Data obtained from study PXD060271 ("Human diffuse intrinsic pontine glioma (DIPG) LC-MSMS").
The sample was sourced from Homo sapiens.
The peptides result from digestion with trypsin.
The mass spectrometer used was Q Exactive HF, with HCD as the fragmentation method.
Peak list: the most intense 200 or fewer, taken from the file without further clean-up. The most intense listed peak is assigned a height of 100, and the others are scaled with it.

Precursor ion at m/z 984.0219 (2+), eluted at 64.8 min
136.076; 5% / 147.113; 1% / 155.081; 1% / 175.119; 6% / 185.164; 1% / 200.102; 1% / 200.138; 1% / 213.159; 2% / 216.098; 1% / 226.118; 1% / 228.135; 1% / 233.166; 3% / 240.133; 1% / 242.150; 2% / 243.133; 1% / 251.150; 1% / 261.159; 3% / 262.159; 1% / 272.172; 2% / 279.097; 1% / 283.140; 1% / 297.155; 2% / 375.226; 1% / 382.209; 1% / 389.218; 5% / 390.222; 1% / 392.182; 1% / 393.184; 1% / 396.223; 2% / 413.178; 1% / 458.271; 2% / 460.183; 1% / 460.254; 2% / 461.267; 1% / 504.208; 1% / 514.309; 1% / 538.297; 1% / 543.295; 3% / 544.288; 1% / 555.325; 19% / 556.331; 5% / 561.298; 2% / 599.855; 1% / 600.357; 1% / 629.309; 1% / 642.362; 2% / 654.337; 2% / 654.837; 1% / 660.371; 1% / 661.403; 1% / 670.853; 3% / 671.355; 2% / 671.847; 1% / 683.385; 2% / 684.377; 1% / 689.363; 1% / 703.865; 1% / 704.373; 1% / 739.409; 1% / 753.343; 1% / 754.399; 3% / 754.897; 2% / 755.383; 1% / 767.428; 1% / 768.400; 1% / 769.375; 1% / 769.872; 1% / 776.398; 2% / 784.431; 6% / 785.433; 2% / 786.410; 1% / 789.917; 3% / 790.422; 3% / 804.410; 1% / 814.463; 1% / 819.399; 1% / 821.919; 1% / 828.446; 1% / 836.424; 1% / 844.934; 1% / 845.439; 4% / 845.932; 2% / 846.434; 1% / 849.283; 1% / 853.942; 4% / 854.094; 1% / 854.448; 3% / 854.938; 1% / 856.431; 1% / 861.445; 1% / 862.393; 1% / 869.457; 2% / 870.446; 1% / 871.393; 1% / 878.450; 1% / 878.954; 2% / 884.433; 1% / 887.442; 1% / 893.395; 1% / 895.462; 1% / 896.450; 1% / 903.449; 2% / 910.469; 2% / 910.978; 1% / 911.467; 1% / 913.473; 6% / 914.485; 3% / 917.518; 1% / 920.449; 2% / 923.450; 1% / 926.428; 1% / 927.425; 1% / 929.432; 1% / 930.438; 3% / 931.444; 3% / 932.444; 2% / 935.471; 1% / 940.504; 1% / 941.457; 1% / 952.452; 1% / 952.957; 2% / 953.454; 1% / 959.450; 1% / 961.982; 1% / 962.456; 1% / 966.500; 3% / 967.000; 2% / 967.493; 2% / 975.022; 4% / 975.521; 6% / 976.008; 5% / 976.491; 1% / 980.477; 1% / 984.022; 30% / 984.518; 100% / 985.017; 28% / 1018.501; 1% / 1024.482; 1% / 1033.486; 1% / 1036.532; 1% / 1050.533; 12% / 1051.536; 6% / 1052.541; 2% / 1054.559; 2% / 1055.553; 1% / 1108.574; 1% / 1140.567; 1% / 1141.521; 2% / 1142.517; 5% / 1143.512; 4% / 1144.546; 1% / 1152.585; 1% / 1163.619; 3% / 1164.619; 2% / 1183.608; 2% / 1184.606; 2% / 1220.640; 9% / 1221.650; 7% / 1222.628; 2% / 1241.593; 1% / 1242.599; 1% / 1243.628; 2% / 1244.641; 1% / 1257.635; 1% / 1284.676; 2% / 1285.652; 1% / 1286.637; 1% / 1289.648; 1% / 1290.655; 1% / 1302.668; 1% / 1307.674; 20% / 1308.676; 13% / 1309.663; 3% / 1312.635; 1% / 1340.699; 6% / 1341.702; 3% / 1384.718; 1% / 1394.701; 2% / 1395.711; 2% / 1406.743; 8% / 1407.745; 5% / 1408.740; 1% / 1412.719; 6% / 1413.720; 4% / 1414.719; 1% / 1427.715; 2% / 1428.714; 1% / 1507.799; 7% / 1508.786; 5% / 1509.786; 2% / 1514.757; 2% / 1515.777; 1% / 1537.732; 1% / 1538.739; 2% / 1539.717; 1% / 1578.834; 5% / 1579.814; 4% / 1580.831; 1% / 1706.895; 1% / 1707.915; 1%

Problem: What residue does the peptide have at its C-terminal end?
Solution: R = arginine.

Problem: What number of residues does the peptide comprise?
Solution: A total of 18 residues.

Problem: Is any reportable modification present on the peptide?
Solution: Modifications to report: none.

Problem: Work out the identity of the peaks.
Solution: 175.119 y1; 458.271 y4; 555.325 y5; 683.385 y6; 784.431 y7; 913.473 y8; 1050.533 y9; 1163.619 y10; 1220.640 y11; 1307.674 y12; 654.337 y12^2; 1406.743 y13; 703.865 y13^2; 1507.799 y14; 754.399 y14^2; 1578.834 y15; 789.917 y15^2; 1706.895 y16; 853.942 y16^2; 261.159 b2; 389.218 b3; 460.254 b4; 561.298 b5; 660.371 b6; 917.518 b9; 1054.559 b10; 1183.608 b11; 1284.676 b12; 1412.719 b13; 755.383 b14^2; 538.297 y5-NH3; 895.462 y8-H2O; 896.450 y8-NH3; 1289.648 y12-H2O; 844.934 y16-H2O^2; 845.439 y16-NH3^2; 543.295 b5-H2O; 642.362 b6-H2O; 786.410 b8-H2O; 1394.701 b13-H2O; 233.166 a2; 1384.718 a13; 975.022 parent-H2O^2; 975.521 parent-NH3^2; 984.022 parent^2; 200.102 internal QA; 226.118 internal QP; 242.150 internal LQ; 251.150 internal LH; 390.222 b3+i; 556.331 y5+i; 654.837 y12^2+i; 704.373 y13^2+i; 754.897 y14^2+i; 785.433 y7+i; 790.422 y15^2+i; 854.448 y16^2+i; 1051.536 y9+i; 1052.541 y9+2i; 1055.553 b10+i; 1164.619 y10+i; 1184.606 b11+i; 1221.650 y11+i; 1290.655 y12-H2O+i; 1308.676 y12+i; 1395.711 b13-H2O+i; 1407.745 y13+i; 1408.740 y13+2i; 1413.720 b13+i; 1414.719 b13+2i

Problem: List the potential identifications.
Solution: FLQATVSGLHETQPPSVR, 99%